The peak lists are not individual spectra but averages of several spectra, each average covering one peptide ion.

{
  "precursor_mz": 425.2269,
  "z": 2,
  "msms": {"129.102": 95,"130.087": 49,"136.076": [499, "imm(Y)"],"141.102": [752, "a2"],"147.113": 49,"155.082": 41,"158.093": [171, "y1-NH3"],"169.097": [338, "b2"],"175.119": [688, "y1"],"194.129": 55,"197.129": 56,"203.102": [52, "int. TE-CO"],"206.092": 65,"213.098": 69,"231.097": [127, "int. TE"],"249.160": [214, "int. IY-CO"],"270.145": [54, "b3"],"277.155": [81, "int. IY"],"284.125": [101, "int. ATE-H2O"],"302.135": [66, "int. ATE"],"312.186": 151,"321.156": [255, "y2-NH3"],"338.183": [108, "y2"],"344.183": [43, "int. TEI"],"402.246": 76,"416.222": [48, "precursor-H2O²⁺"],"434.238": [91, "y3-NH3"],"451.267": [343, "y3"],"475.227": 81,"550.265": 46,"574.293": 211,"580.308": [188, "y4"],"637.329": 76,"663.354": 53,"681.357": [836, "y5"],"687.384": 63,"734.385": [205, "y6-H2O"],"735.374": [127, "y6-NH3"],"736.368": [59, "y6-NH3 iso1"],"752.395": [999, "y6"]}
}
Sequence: PATEIYR
Assignment confidence: 99%
PTMs: none | Chemical formula: C38H60N10O12 | Cleavages seen: 6 of 6 | Source protein: Periplasmic trehalase (treA, P13482) | Position in protein: 295-301 | Organism: Escherichia coli | Stretches of unproven order: none

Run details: The sample was taken from Escherichia coli. Precursors were fragmented using HCD.